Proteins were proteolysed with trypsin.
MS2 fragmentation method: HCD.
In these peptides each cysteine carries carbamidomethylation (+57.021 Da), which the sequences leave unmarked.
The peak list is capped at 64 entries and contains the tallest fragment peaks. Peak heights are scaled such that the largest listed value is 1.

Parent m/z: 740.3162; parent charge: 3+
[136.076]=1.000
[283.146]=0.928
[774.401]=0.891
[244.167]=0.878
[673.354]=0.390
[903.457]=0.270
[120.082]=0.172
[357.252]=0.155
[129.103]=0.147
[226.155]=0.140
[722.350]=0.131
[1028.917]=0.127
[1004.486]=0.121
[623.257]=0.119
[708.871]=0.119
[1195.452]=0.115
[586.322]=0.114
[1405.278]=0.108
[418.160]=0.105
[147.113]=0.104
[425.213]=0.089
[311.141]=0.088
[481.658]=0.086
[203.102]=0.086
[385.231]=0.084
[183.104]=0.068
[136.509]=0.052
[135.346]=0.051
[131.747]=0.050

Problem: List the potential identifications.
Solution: YFDNKDDDSDTETSNDLPK 99%

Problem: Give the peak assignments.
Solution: imm. Y = 136.076; a2 = 283.146; y7 = 774.401; y2 = 244.167; y6 = 673.354; y8 = 903.457; imm. F = 120.082; y3 = 357.252; y1-H2O = 129.103; y2-H2O = 226.155; y9 = 1004.486; y5 = 586.322; internal-TSND = 418.160; y1 = 147.113; b2 = 311.141

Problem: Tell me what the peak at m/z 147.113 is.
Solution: m/z 147.113 is identified as y1, representing the last residue (K), charge 1+.

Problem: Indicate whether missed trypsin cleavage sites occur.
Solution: The sequence shows 1: after K5.

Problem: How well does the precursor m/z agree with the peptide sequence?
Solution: We calculate m/z 740.3135, so the error is +3.7 ppm.

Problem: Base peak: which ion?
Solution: The m/z 136.076 peak is imm. Y, meaning the immonium ion of tyrosine.